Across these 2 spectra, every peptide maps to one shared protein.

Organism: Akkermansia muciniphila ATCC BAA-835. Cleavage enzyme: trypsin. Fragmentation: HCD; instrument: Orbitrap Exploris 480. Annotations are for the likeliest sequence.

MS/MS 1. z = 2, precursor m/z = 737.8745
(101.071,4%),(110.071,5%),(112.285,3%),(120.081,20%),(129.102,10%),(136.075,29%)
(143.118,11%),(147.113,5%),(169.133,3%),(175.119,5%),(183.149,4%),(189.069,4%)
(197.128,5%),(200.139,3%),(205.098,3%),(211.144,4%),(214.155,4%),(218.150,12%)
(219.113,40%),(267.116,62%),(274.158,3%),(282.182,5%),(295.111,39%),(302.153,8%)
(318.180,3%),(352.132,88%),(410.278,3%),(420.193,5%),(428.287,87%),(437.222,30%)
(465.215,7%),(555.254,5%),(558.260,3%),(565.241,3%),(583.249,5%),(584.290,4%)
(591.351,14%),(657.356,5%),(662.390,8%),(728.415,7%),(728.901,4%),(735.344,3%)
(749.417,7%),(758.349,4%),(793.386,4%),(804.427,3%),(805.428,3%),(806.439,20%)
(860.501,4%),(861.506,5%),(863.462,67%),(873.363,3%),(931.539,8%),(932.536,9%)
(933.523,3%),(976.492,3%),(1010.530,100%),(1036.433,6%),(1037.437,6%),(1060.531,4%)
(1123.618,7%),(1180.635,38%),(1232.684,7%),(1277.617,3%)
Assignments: 120.081 [Imm-F], 129.102 [y1-H2O], 136.075 [Imm-Y], 147.113 [y1], 183.149 [internal PI-CO], 189.069 [internal MG], 200.139 [y2-H2O], 205.098 [internal FG], 211.144 [internal PI], 218.150 [y2], 267.116 [a2], 282.182 [internal PIA], 295.111 [b2], 302.153 [internal MGI], 318.180 [internal GIF], 352.132 [b3], 410.278 [y4-H2O], 428.287 [y4], 437.222 [a4], 465.215 [b4], 591.351 [y5], 662.390 [y6], 749.417 [y7], 806.439 [y8], 863.462 [y9], 1010.530 [y10], 1123.618 [y11], 1180.635 [y12]
Best match: YMGIFGGSAYPIAK (99%)
Probably co-isolated: KGESLAAFQQIYDAEYGYR (3+), giving 175.119 [y1], 657.356 [b7], 758.349 [y6], 804.427 [b8], 1036.433 [y8]

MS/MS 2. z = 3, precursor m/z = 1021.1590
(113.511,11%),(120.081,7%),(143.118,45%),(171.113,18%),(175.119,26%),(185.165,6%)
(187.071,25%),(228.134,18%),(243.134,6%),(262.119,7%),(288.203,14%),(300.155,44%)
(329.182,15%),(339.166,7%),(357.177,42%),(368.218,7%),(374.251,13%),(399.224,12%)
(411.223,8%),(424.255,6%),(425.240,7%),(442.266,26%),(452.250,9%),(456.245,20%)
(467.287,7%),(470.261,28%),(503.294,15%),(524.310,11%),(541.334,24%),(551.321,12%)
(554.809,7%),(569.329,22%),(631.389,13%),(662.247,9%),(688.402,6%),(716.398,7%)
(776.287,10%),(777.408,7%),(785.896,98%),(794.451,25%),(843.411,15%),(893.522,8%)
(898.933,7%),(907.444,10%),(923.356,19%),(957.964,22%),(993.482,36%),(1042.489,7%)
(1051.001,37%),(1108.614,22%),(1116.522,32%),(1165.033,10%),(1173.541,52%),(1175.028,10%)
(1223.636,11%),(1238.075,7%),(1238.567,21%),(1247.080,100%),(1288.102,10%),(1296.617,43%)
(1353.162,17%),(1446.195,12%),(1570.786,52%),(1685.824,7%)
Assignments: 120.081 [Imm-F], 143.118 [a2], 171.113 [b2], 175.119 [y1], 187.071 [internal GE], 228.134 [b3], 243.134 [internal EL], 262.119 [internal FN], 300.155 [internal IGE], 329.182 [a4], 339.166 [b4-H2O], 357.177 [b4], 374.251 [y3], 399.224 [internal GELV], 442.266 [a5], 452.250 [b5-H2O], 470.261 [b5], 503.294 [y4], 541.334 [a6], 551.321 [b6-H2O], 554.809 [y9^2], 569.329 [b6], 631.389 [y5], 688.402 [a7], 716.398 [b7], 785.896 [y13^2], 794.451 [y6], 843.411 [y14^2], 893.522 [y7], 898.933 [y15-NH3^2], 907.444 [y15^2], 957.964 [y16^2], 993.482 [y17^2], 1042.489 [y18-NH3^2], 1051.001 [y18^2], 1108.614 [y9], 1116.522 [y19^2], 1165.033 [y20-NH3^2], 1173.541 [y20^2], 1223.636 [y10], 1238.075 [y21-H2O^2], 1238.567 [y21-NH3^2], 1247.080 [y21^2], 1288.102 [y22-NH3^2], 1296.617 [y22^2], 1570.786 [y13], 1685.824 [y14]
Best match: GIGELVFNMDATQDPSYDNTVYKEAKR (99%)

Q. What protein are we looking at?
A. Membrane protein insertase YidC (yidC, B2URJ4).

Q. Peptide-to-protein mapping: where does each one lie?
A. GIGELVFNMDATQDPSYDNTVYKEAKR (132-158), YMGIFGGSAYPIAK (218-231).

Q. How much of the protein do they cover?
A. Covered residues: 41/628 (7%).